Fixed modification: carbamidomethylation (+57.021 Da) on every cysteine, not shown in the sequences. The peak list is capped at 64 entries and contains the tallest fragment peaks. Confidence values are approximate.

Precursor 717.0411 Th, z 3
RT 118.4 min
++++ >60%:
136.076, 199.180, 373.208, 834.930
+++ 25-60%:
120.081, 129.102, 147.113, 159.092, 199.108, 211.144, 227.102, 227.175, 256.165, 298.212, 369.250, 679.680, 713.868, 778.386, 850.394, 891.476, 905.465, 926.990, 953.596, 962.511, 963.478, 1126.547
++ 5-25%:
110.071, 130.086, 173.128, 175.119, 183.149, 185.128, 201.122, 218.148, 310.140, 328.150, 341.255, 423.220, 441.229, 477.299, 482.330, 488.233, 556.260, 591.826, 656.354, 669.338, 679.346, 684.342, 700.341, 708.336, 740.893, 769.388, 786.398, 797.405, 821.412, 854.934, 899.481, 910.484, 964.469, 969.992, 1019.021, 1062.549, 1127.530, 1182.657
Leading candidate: LPETIDLGALYLSM(+15.99)KDPEK, almost certain, 99%
Molecular formula: C96H157N21O32S
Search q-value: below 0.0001
Taxon: Mus musculus
Observed mass: 2148.101 Da
Peak labels: {"y1": 147.113, "y3": 373.208, "y4": 488.233, "y7": 850.394, "y8": 963.478, "y9": 1126.547, "y12^2+": 684.342, "y13^2+": 740.893, "y15^2+": 854.934, "y16^2+": 905.465, "y17^2+": 969.992, "y18^3+": 679.346, "b2": 211.144, "b4": 441.229, "b6": 669.338, "b9": 910.484, "y1-18": 129.102, "y1-17": 130.086, "y7-64": 786.398, "y8-64": 899.481, "y9-64": 1062.549, "b4-18": 423.220, "a2": 183.149, "PET-18 internal": 310.140, "PET internal": 328.150, "PETID internal": 556.260, "imm Y": 136.076, "y18^3+ M+1": 679.680}

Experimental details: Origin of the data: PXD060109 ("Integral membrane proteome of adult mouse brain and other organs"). Organism(s): Mus musculus. Digestion enzyme: trypsin.